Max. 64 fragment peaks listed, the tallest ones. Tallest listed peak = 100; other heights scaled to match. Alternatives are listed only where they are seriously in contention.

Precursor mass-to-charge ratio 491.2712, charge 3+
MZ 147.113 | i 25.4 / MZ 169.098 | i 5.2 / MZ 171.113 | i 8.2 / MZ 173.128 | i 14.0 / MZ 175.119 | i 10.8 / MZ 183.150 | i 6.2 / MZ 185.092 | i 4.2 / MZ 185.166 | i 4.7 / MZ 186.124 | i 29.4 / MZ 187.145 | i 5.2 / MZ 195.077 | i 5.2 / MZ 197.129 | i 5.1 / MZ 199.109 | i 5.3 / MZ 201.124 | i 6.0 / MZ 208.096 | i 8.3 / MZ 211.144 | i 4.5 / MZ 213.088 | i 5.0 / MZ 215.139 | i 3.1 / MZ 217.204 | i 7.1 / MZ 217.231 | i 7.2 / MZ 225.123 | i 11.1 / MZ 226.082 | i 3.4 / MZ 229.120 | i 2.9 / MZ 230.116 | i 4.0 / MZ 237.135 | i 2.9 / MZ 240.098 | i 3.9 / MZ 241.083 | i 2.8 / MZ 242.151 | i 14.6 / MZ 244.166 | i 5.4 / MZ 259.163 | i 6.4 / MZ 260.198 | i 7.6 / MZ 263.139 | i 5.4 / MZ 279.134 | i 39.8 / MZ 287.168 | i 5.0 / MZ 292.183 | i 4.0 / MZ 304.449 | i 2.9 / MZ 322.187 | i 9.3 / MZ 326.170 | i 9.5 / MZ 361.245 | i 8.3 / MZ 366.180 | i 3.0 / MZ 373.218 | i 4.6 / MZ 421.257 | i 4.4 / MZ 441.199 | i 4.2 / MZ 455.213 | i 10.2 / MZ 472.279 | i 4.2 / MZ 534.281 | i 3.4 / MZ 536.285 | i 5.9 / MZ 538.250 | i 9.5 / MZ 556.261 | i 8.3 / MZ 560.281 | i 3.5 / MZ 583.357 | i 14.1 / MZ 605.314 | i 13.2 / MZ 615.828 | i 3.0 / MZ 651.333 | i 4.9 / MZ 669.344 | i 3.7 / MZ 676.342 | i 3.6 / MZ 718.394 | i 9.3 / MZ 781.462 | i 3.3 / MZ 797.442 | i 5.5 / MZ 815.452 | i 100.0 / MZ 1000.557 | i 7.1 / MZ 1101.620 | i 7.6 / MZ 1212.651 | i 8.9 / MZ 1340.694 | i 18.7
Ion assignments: 147.113 -> y1, 183.150 -> int. PL-CO, 186.124 -> int. GK, 187.145 -> int. TL-CO, 197.129 -> int. TL-H2O, 201.124 -> int. LD-CO, 211.144 -> int. PL, 215.139 -> int. TL, 225.123 -> b2-NH3, 229.120 -> int. LD, 237.135 -> y4-NH3++, 242.151 -> b2, 260.198 -> y2, 326.170 -> int. PLD, 361.245 -> y3, 455.213 -> b4-NH3, 472.279 -> y8++, 556.261 -> int. PLDET, 605.314 -> y5, 615.828 -> y11++, 669.344 -> int. PLDETL, 718.394 -> y6, 797.442 -> y7-H2O, 815.452 -> y7, 1000.557 -> y9, 1101.620 -> y10, 1212.651 -> y11-H2O, 1340.694 -> y12-H2O
Peptide: LQETGKPLDETLK
Chance of being right: 99%
Alternatives: n/a
Modified residues: none
Calculated mass: 1470.7930 Da
Precursor error: -0.8 ppm
Matched intensity: 59%
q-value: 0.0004
Protein: Annexin A1 (ANXA1, P04083)
Taxon: Homo sapiens
Precursor neutral mass: 1470.792 Da
Termini: one end was not made by the enzyme
Order not shown by the fragments: L1-Q2, D9-E10

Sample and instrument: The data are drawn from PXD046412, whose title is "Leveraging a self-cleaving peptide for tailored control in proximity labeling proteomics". Origin (species): Homo sapiens. Sample details: material: cells; extract: streptavidin pull-down of biotinylated proteins. enzyme=trypsin. Which instrument? Q Exactive HF. These are deconvoluted peaks, so an ion of higher charge, the precursor included, can appear at its 1+ m/z.